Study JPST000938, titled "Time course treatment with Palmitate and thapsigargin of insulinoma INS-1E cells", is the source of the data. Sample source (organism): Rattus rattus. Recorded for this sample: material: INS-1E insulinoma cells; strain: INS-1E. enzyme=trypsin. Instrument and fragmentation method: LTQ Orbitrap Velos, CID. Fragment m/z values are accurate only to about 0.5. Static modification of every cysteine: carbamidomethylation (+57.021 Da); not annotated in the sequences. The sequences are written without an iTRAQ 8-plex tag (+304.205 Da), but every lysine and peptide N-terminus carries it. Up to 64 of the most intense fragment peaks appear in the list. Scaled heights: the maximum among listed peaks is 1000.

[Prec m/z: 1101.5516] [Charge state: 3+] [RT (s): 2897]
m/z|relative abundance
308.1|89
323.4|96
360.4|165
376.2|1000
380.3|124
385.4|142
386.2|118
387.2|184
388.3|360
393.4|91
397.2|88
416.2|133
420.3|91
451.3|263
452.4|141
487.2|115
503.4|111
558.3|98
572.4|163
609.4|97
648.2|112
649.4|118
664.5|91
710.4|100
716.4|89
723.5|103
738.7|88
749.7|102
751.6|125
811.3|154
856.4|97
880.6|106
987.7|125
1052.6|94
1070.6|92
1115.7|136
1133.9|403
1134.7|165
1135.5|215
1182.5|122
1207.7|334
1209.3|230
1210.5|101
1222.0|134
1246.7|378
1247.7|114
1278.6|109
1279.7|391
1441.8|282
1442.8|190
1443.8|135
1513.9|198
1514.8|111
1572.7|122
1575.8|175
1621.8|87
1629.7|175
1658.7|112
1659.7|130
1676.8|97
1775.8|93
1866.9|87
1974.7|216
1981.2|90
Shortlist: {"AVEFQEAQAYADDNSLLFM(ox)ETSAK": "99%"}
Modified residues: oxidation on M19
Molecular formula: C131[13C]14H224N34[15N]2O49S
Precursor error: +1.7 ppm
Share of listed intensity explained: 31%
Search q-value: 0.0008
Ions assigned: b1 376.2; y5++ 420.3; y1 451.3; y3 609.4; y4 710.4; a4 723.5; b4 751.6; b8 1207.7; y8 1246.7; y8 iso1 1247.7; b9 1278.6; b10 1441.8; b10 iso1 1442.8